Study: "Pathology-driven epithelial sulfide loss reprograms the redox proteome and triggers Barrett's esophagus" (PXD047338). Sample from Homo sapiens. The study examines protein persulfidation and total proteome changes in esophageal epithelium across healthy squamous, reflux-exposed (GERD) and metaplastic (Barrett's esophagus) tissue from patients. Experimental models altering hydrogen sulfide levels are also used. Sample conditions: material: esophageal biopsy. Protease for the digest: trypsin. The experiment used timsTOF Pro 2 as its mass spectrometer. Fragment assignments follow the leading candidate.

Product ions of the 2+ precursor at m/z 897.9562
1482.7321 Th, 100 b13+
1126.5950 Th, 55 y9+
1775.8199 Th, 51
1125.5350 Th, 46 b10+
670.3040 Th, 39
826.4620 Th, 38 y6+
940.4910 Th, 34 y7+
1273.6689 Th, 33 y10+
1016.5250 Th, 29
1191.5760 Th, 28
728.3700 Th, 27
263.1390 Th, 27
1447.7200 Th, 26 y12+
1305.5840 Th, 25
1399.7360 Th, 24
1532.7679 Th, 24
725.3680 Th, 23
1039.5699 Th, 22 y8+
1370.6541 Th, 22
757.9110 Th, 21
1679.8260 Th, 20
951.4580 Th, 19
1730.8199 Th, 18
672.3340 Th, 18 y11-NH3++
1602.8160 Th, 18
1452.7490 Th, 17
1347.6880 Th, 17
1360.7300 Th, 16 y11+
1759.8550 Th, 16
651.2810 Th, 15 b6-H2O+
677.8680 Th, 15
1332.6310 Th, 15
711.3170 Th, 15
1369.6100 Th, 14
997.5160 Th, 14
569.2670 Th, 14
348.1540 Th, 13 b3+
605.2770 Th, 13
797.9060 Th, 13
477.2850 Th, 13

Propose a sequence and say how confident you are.
M[+15.9949]SLSSFSVNRPFLFF (0.90)

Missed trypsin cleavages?
Count: 0.

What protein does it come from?
Alpha-2-antiplasmin (SERPINF2, P08697), residues 404 to 418.

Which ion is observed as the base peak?
The ion b13+ accounts for m/z 1482.7321: the first 13 residues (MSLSSFSVNRPFL), charge 1+.